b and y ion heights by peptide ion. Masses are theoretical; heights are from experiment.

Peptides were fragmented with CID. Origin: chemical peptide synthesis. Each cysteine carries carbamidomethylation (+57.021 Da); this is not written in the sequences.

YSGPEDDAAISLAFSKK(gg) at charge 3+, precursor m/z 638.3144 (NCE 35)
251.103 12 b(2)
261.156 10 y(1)
308.124 1 b(3)
312.179 2 y(4)(2+)
347.698 3 y(5)(2+)
389.251 13 y(2)
404.240 3 y(6)(2+)
405.177 2 b(4)
447.756 6 y(7)(2+)
476.283 34 y(3)
504.298 4 y(8)(2+)
534.219 2 b(5)
539.816 2 y(9)(2+)
575.335 2 y(10)(2+)
623.351 100 y(4)
649.246 2 b(6)
690.362 4 y(12)(2+)
694.388 80 y(5)
754.883 2 y(13)(2+)
764.273 2 b(7)
803.410 29 y(14)(2+)
807.472 10 y(6)
831.920 75 y(15)(2+)
835.310 6 b(8)
875.436 17 y(16)(2+)
894.504 15 y(7)
906.348 19 b(9)
1007.588 1 y(8)
1019.432 15 b(10)
1106.464 9 b(11)
1219.548 3 b(12)
1290.585 3 b(13)

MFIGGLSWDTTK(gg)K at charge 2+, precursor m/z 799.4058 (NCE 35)
279.116 19 b(2)
389.251 7 y(2)
392.200 10 b(3)
449.222 3 b(4)
490.298 9 y(3)
506.243 8 b(5)
546.788 5 y(8)(2+)
575.299 13 y(9)(2+)
591.346 39 y(4)
603.809 18 y(10)(2+)
619.327 17 b(6)
660.351 62 y(11)(2+)
706.359 44 b(7)
726.353 10 b(12)(2+)
733.886 15 y(12)(2+)
892.439 51 b(8)
979.484 100 y(7)
1007.466 14 b(9)
1092.568 16 y(8)
1108.513 4 b(10)
1149.590 32 y(9)
1206.611 71 y(10)
1209.561 3 b(11)
1319.695 13 y(11)
1451.699 10 b(12)
1466.764 2 y(12)

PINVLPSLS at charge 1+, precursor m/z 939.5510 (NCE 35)
325.187 16 b(3)
403.219 15 y(4)
424.255 38 b(4)
516.303 14 y(5)
537.340 100 b(5)
634.392 6 b(6)
721.424 11 b(7)
729.414 2 y(7)
834.508 68 b(8)

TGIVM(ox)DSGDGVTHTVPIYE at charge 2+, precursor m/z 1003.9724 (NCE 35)
311.124 11 y(2)
371.229 2 b(4)
518.264 7 b(5)
521.261 67 y(4)
620.329 4 y(5)
633.291 4 b(6)
643.788 2 b(13)(2+)
687.830 1 y(13)(2+)
694.312 2 b(14)(2+)
720.323 2 b(7)
721.377 3 y(6)
743.846 9 b(15)(2+)
745.344 4 y(14)(2+)
777.345 5 b(8)
792.372 11 b(16)(2+)
818.862 7 y(15)(2+)
848.914 50 b(17)(2+)
858.436 15 y(7)
868.396 6 y(16)(2+)
892.372 8 b(9)
924.938 3 y(17)(2+)
930.446 56 b(18)(2+)
949.393 7 b(10)
953.449 3 y(18)(2+)
959.483 9 y(8)
1048.462 5 b(11)
1058.552 2 y(9)
1115.573 7 y(10)
1149.509 7 b(12)
1230.600 3 y(11)
1286.568 2 b(13)
1287.622 5 y(12)
1374.654 6 y(13)
1387.616 7 b(14)
1486.684 100 b(15)
1489.681 9 y(14)
1636.716 5 y(15)
1696.821 6 b(17)

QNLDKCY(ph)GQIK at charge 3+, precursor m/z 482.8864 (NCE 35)
147.113 5 y(1)
194.631 2 y(3)(2+)
223.142 2 y(4)(2+)
243.109 6 b(2)
260.197 5 y(2)
300.161 3 b(5)(2+)
344.657 5 y(5)(2+)
356.193 6 b(3)
380.176 3 b(6)(2+)
388.255 9 y(3)
424.672 100 y(6)(2+)
445.277 39 y(4)
471.220 79 b(4)
488.720 22 y(7)(2+)
501.691 5 b(7)(2+)
530.202 4 b(8)(2+)
546.233 98 y(8)(2+)
594.231 35 b(9)(2+)
599.315 18 b(5)
602.775 70 y(9)(2+)
650.773 6 b(10)(2+)
659.797 16 y(10)(2+)
688.307 28 y(5)
848.337 7 y(6)